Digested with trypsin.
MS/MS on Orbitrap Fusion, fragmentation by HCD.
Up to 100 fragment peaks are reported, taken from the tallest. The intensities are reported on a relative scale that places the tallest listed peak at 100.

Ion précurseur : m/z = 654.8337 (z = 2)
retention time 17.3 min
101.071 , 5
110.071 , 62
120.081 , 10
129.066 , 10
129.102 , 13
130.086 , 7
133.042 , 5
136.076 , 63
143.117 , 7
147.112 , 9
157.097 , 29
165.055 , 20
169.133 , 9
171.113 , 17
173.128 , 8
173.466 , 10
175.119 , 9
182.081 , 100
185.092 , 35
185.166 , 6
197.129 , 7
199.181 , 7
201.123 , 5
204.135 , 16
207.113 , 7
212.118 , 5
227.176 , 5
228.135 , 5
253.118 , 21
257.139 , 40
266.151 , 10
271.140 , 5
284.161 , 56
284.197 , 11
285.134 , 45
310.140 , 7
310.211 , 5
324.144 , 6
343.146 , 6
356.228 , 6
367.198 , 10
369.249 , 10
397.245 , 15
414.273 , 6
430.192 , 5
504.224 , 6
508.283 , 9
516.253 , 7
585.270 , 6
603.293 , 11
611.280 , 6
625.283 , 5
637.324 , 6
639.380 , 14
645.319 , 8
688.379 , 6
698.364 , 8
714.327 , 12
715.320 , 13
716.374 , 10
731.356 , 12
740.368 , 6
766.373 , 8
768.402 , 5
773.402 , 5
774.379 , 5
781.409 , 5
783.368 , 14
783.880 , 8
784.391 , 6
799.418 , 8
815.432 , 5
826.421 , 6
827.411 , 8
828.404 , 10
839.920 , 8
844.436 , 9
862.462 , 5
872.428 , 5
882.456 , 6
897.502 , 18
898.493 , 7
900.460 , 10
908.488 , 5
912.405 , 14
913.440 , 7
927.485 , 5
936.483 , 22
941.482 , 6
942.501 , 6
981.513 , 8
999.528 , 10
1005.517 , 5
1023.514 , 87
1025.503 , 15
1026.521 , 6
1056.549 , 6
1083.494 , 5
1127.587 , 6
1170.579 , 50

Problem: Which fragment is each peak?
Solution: 133.042: C(cam) immonium, 136.076: Y immonium, 157.097: a_2, 182.081: y_1, 185.092: b_2, 228.135: VGA internal, 253.118: y_2, 266.151: b_3-H2O, 284.161: b_3, 310.140: y_3, 310.211: PVL internal, 369.249: a_4, 397.245: b_4, 504.224: K[+114.0429]C[+57.0215]T internal, 603.293: K[+114.0429]C[+57.0215]TV internal, 639.380: b_5, 781.409: b_6-H2O, 799.418: b_6, 882.456: b_7-H2O, 900.460: b_7, 981.513: b_8-H2O, 999.528: b_8, 1025.503: y_8, 1056.549: b_9, 1127.587: b_10

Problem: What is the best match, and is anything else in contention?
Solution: SPVLK[+114.0429]C[+57.0215]TVGAY
Match confidence: secure
Other contenders: none

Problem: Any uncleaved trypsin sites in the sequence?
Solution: None were missed.

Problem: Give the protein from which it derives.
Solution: Spartin (Spart, Q8R1X6), residues 283 to 293.

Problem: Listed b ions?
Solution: b2, b3, b4, b5, b6, b7, b8, b9 and b10.

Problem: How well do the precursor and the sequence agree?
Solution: The deviation from the calculated m/z of 654.8345 is -1.2 ppm.